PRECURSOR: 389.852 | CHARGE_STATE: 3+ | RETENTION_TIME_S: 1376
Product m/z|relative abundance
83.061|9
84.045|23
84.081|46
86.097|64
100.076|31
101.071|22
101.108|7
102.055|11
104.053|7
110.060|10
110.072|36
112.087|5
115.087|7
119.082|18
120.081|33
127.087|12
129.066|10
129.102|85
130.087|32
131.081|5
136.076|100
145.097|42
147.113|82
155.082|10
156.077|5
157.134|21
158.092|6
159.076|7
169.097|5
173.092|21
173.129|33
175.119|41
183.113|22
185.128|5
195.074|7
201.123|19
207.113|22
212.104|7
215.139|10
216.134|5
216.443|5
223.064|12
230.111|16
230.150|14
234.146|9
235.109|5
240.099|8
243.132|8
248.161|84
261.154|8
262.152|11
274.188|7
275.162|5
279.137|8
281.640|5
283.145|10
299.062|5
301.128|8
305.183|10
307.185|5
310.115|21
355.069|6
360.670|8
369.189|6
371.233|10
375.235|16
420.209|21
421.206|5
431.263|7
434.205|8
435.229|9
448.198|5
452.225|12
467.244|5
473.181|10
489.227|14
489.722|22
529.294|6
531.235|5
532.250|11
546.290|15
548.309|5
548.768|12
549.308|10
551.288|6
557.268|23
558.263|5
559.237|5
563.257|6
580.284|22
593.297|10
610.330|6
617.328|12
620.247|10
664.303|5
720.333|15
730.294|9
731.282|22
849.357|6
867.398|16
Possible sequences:
#1 ATQFYHGDTK (confident, 99%)
Mods: none | Theoretical neutral mass: 1166.5356 Da | Intensity explained: 50% | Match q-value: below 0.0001 | Order not shown by the fragments: A1-T2, G7-D8
Fragment matches:
84.045  imm Q-NH3
84.081  imm K-NH3
101.071  imm Q
101.108  imm K
110.072  imm H
120.081  imm F
129.102  y1-H2O
130.087  y1-NH3
136.076  imm Y
145.097  a2
147.113  y1
155.082  b2-H2O
173.092  b2
230.150  y2-H2O
248.161  y2
279.137  y5(2+)
310.115  HGD internal
360.670  y6(2+)
420.209  y4
434.205  y7(2+)
448.198  FYH internal
473.181  YHGD internal
489.227  y8-H2O(2+)
489.722  y8-NH3(2+)
557.268  y5
720.333  y6
867.398  y7

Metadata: The sample was sourced from Ectocarpus siliculosus. Digestion enzyme: trypsin. Instrument: Q Exactive HF-X (fragmentation by HCD).